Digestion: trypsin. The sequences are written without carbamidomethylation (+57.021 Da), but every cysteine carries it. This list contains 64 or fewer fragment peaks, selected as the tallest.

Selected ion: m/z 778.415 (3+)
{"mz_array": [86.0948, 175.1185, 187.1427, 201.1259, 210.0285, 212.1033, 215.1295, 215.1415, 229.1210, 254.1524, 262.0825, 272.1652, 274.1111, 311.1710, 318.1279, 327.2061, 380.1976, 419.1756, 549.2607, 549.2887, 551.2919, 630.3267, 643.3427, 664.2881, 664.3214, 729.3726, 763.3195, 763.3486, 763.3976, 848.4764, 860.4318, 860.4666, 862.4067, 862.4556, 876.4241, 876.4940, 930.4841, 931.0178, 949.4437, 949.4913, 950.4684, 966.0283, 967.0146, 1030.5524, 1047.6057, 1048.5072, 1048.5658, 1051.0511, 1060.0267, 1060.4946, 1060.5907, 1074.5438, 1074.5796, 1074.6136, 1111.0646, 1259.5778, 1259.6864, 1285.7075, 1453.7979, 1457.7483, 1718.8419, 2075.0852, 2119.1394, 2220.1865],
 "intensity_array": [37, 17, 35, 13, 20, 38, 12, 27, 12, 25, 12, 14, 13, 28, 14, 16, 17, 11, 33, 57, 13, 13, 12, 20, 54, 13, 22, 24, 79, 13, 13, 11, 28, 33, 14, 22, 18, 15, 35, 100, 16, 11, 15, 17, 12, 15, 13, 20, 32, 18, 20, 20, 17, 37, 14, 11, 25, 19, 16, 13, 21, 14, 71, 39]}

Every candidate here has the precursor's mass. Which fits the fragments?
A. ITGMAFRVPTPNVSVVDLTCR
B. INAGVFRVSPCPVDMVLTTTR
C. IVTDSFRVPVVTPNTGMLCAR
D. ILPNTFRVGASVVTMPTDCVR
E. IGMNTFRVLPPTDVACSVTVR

Pick A, ITGMAFRVPTPNVSVVDLTCR. Matched ions (b and y): 22 for A, 2 for B, 3 for C, 5 for D and 5 for E.

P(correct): 99%
Labelled peaks: 175.1185 -> y1; 549.2887 -> y4; 664.3214 -> y5; 763.3976 -> y6; 862.4556 -> y7; 949.4913 -> y8; 1048.5658 -> y9; 1259.6864 -> y11; 630.3267 -> y11++; 1457.7483 -> y13; 729.3726 -> y13++; 930.4841 -> y16++; 966.0283 -> y17++; 2119.1394 -> y19; 1060.0267 -> y19++; 2220.1865 -> y20; 215.1415 -> b2; 272.1652 -> b3; 876.4940 -> b8; 1074.5796 -> b10; 1285.7075 -> b12; 643.3427 -> b12++; 318.1279 -> y2-NH3; 419.1756 -> y3-NH3; 1030.5524 -> y9-H2O; 848.4764 -> y15-NH3++; 1051.0511 -> y19-H2O++; 254.1524 -> b3-H2O; 380.1976 -> b7-H2O++; 1453.7979 -> b14-H2O; 187.1427 -> a2; 201.1259 -> int DL-CO; 212.1033 -> int PN; 229.1210 -> int DL; 311.1710 -> int PNV; 86.0948 -> immonium L/I